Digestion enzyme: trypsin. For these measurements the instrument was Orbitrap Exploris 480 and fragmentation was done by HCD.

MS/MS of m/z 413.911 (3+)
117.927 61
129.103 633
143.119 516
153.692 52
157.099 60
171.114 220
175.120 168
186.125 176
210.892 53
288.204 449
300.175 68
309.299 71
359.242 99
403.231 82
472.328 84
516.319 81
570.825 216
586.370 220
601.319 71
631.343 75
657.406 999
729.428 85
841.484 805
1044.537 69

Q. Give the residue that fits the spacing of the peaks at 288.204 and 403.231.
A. The step is 115.027; aspartate (D) has residue mass 115.027 and matches it.

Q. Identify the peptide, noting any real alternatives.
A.
1. VGGGKPIDIDIR (prob. 0.99)

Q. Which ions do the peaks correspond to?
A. 175.120 -> y1, 288.204 -> y2, 403.231 -> y3, 516.319 -> y4, 631.343 -> y5, 841.484 -> y7, 570.825 -> y11++, 157.099 -> b2, 129.103 -> a2, 186.125 -> a3

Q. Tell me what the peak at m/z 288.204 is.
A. The annotation at m/z 288.204 is y2, which stands for the last 2 residues (IR), charge 1+.

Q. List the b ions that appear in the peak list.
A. b2.